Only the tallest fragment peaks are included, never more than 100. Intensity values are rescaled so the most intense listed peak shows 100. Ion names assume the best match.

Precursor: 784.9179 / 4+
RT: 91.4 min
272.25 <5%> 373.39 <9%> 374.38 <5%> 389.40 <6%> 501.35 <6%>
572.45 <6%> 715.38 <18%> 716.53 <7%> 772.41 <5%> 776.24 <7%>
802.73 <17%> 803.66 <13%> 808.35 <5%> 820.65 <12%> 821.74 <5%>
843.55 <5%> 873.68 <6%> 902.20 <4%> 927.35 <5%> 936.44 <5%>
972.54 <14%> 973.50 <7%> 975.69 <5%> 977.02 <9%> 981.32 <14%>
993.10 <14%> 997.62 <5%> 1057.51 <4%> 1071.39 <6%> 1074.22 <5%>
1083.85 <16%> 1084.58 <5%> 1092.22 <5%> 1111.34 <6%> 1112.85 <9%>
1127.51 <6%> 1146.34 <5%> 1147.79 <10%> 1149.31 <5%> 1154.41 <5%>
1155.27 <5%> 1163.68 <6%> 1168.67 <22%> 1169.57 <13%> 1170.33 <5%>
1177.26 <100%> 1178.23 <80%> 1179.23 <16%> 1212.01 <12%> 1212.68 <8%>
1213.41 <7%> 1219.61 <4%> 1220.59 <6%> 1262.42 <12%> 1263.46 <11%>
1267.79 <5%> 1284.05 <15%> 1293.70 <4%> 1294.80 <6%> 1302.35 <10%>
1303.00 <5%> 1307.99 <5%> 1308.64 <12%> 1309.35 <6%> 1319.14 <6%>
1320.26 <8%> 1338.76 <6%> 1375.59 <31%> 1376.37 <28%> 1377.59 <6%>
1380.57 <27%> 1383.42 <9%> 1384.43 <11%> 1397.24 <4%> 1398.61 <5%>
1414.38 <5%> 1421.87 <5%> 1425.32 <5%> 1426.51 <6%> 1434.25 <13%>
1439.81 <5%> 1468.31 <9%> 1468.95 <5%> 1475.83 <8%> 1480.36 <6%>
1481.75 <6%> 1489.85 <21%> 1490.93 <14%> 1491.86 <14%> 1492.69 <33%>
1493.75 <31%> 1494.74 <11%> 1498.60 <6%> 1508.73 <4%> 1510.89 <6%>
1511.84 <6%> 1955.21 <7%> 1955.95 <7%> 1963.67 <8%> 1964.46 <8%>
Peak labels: 272.25 = z2 | 373.39 = z3 | 501.35 = z4 | 772.41 = z7 | 997.62 = z9 | 1083.85 = z21++ | 1212.01 = z24++ | 1375.59 = z27++ | 715.38 = c7 | 843.55 = c9 | 972.54 = c10 | 1293.70 = c13 | 1284.05 = c26++ | 1383.42 = c28++ or y27++
Putative peptide: SGQVKPTAGEHAIDAALHAGVLQPAEAQTLR
Assignment confidence: 0.99
PTMs: none | Formula: C135H222N42O44 | Precursor mass error: -0.0 ppm | Intensity explained: 14% | Neutral mass: 3135.642 Da

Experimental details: Protein cleavage by trypsin. MS/MS on LTQ Orbitrap Velos, fragmentation by ETD. Fragment m/z values are accurate only to about 0.5.